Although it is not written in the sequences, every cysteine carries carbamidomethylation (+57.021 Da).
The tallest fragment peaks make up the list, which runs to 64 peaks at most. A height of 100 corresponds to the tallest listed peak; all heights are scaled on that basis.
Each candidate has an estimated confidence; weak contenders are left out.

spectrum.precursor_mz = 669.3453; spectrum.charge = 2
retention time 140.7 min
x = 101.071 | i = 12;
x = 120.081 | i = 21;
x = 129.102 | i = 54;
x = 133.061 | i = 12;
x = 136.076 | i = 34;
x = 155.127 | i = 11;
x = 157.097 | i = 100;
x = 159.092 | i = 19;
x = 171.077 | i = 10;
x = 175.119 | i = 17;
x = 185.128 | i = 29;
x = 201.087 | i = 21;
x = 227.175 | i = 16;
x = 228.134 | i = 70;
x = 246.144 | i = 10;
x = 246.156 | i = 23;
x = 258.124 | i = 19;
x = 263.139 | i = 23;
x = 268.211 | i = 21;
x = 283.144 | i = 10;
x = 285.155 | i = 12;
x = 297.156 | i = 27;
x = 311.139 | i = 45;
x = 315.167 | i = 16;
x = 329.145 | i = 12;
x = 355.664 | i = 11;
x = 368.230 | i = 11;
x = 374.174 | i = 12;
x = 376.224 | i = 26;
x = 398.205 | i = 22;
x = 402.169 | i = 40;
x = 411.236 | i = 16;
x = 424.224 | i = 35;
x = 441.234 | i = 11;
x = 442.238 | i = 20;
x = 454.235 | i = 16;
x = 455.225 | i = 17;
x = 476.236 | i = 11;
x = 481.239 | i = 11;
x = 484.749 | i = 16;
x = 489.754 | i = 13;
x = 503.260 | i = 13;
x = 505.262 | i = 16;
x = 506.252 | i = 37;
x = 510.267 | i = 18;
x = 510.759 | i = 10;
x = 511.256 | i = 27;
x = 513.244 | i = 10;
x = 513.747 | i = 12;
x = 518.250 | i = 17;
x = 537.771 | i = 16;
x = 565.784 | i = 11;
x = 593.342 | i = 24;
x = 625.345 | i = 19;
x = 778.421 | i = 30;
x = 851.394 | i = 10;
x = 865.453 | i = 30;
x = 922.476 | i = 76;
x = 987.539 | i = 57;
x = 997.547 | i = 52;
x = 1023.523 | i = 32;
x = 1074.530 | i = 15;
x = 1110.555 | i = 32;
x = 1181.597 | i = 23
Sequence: (+43.01)-LASTGSGQSFLAR
Certainty: 99%
Elemental formula: C56H92N18O20
Mass error: +1.9 ppm
Protein match: Protein Hook homolog 3 (HOOK3, Q86VS8)
Fragment assignments: 157.097 b(1)+, 922.476 y(9)+, 228.134 b(2)+, 129.102 a(1)+, 424.224 y(8)-H2O++, 1110.555 y(11)+, 1023.523 y(10)+, 865.453 y(8)+, 778.421 y(7)+, 185.128 internal LA, 297.156 b(3)-H2O+, 593.342 y(5)+, 1181.597 y(12)+, 246.156 y(2)+, 398.205 b(4)-H2O+, 120.081 imm F, 455.225 b(5)-H2O+, 175.119 y(1)+, 315.167 b(3)+, 1074.530 b(11)-H2O+, 503.260 y(10)-H2O++, 101.071 imm Q

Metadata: Sample species: Homo sapiens. The digest was prepared with trypsin. MS/MS fragmentation: HCD.